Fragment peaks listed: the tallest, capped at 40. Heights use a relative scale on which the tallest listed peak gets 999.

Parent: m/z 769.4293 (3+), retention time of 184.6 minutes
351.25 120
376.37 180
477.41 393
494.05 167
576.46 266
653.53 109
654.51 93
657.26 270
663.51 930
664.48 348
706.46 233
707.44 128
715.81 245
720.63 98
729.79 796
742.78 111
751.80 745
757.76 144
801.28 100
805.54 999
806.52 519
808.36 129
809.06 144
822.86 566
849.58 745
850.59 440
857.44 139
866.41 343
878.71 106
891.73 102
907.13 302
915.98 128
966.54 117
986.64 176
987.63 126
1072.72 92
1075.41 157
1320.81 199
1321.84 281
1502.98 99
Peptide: (+229.16)-SFGNAVPGLTFHWSVTK(+229.16)
Match confidence: 0.99
Runners-up: none found
Mods: a TMT 6/10/11-plex tag on the N-terminus and a TMT 6/10/11-plex tag on K17
Formula: C103[13C]8H166N24[15N]2O27
Calculated monoisotopic mass: 2305.2625 Da
Error: +1.6 ppm
Bonds covered: 9 of 16
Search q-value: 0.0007
Source protein: Nuclear pore membrane glycoprotein 210 (NUP210, Q8TEM1)
Location: 1200-1216
Protein's organism: Homo sapiens
Observed mass: 2305.266 Da
Residues the ladder does not order: S1-A5, P7-L9, T10-F11
Ions assigned:
376.37 → y_1
477.41 → y_2
576.46 → y_3
663.51 → y_4
849.58 → y_5
986.64 → y_6
494.05 → y_6(2+)
751.80 → y_11(2+)
801.28 → y_12(2+)
706.46 → b_5
805.54 → b_6
1072.72 → b_9
1320.81 → b_11
729.79 → b_12(2+)
822.86 → b_13(2+)
866.41 → b_14(2+)
720.63 → b_12-H2O(2+)
664.48 → y_4 M+1
707.44 → b_5 M+1
806.52 → b_6 M+1
850.59 → y_5 M+1
987.63 → y_6 M+1

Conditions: Sample species: Homo sapiens. Recorded for this sample: run type: fraction series; strain: Jurkat; material: cells; health: T-cell acute lymphoblastic leukemia cell line; time: 4 hours; tmt channels: vehicle (DMSO) x3, ALV1 1 µM, ALV2 1 µM; fraction: 16. Proteolysis was carried out with trypsin. Instrument used: Orbitrap Fusion Lumos. Fragmentation used: CID. Expect fragment mass errors of up to 0.5 m/z.